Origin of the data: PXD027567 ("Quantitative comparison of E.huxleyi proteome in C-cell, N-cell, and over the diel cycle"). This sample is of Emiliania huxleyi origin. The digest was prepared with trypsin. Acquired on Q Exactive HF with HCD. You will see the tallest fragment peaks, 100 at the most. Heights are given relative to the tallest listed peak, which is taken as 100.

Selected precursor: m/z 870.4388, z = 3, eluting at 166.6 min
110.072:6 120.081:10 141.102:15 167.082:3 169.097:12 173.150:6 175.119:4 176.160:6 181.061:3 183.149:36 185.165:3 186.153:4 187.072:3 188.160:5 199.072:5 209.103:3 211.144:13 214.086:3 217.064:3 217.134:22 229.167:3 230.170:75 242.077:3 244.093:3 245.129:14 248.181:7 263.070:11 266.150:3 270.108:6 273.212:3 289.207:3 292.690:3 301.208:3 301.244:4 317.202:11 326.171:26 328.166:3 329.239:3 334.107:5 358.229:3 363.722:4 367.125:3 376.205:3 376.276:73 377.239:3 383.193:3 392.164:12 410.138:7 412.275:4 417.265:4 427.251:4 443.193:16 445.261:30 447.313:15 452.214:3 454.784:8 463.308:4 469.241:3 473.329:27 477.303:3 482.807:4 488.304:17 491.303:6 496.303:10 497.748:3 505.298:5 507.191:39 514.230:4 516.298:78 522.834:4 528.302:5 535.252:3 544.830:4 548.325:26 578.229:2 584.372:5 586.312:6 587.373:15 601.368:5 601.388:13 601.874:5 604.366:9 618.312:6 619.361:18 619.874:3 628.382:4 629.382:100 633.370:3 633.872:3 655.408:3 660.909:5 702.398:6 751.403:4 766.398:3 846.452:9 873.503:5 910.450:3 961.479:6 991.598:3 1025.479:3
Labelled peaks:
120.081	Imm-F
230.170	tag ion
244.093	int(AGD)
266.150	y(3)-NH3++
289.207	a(1)
317.202	b(1)
326.171	int(PLD)
334.107	int(M(ox)DA)
376.276	y(1)
383.193	int(PLDG)
392.164	int(PFM(ox))
410.138	int(FM(ox)D)
417.265	a(2)
427.251	b(2)-H2O
445.261	b(2)
488.304	a(3)
491.303	y(2)
507.191	int(PFM(ox)D)
516.298	b(3)
548.325	y(3)
578.229	int(PFM(ox)DA)
586.312	y(10)-CH4SO++
601.388	a(4)
618.312	y(10)++
619.361	y(4)
629.382	b(4)
702.398	y(5)-CH4SO
766.398	y(5)
846.452	y(7)-CH4SO
873.503	b(6)
910.450	y(7)
961.479	y(8)-CH4SO
1025.479	y(8)
Possible identities:
* (tmt)-SQALPFM(ox)DAPAPLDGSM(ox)AGDK(tmt) (99%)
PTMs: a TMT 6/10/11-plex tag on the N-terminus, oxidation on M7, oxidation on M17 and a TMT 6/10/11-plex tag on K21; Calculated monoisotopic mass: 2608.2919 Da; Intensity explained: 59%; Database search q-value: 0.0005; Order not fixed by the main ion series: P5-F6, M7-A11, P12-L13, G15-S16